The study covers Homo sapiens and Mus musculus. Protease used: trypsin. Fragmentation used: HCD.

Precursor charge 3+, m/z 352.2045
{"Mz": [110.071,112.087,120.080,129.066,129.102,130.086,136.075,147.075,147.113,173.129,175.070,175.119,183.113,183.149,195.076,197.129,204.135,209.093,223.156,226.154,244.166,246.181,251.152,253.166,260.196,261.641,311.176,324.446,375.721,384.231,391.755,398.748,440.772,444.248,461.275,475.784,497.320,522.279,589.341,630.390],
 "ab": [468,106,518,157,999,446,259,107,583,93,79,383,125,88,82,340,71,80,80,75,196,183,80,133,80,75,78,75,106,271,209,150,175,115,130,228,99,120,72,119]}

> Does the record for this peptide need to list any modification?
No, none to report.

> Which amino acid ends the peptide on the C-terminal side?
It is lysine (K).

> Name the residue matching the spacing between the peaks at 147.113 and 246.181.
Delta = 99.068; match: valine (V) (residue mass 99.068).

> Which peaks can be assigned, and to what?
147.113 y1
246.181 y2
630.390 y5
384.231 y6^2+
440.772 y7^2+
175.070 b2
129.102 y1-H2O
130.086 y1-NH3
375.721 y6-NH3^2+
475.784 y8-NH3^2+
147.075 a2
522.279 internal-HIRD
110.071 imm H
112.087 imm R-NH3

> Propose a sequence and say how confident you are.
SSLHIRDVK (0.99)

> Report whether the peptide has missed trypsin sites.
The missed-cleavage count is 1, with no cut after R6.

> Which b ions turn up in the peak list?
b2.